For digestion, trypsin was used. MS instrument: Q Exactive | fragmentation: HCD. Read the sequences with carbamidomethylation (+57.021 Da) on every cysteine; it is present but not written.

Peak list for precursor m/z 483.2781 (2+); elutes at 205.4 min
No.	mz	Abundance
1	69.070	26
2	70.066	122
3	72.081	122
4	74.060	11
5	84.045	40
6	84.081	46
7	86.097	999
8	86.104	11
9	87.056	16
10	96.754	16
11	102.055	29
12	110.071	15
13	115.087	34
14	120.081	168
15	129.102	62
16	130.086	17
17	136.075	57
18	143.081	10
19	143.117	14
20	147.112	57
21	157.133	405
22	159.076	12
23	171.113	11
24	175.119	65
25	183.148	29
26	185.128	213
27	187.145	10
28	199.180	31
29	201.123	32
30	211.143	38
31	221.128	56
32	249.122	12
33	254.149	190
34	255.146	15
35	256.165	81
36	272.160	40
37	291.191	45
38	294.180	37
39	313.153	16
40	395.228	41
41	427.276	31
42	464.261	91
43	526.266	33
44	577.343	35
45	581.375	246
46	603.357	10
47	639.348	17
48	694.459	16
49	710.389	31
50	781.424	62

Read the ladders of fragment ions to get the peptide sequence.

The neutral mass of the precursor (m/z 483.2781, 2+) is 964.542 Da.

y fragments, read from the C-terminus, starting with one water and one proton (19.018):
y1 147.112: +128.094 = K
y2 294.180: +147.068 = F
y3 395.228: +101.048 = T
y4 526.266: +131.038 = M
y5 639.348: +113.082 = L/I
y6 710.389: +71.041 = A
y7 781.424: +71.035 = A
From: last y ion; to: whole peptide (MH+); difference: 184.12 = a gap that fits A + L/I (order open)

We read the b series from the N-terminus, starting from a proton (1.007):
b2 185.128: +184.121 = a gap that fits A + L/I (order open)
b3 256.165: +71.037 = A

These steps get as far as [184.121]AALMTFK, leaving the gaps open. Any L could be I.

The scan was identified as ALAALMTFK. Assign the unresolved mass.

184.121: AL, 184.121 by calculation
The whole peptide comes to 964.542 Da, against 964.542 measured.

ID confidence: 99%
Fragment assignments:
74.060 → immonium T
84.081 → immonium K-NH3
86.097 → immonium L/I
115.087 → internal-AA-CO
120.081 → immonium F
129.102 → y(1)-H2O
130.086 → y(1)-NH3
143.081 → internal-AA
147.112 → y(1)
157.133 → a(2)
185.128 → b(2)
221.128 → internal-TF-CO
249.122 → internal-TF
256.165 → b(3)
294.180 → y(2)
395.228 → y(3)
526.266 → y(4)
639.348 → y(5)
710.389 → y(6)
781.424 → y(7)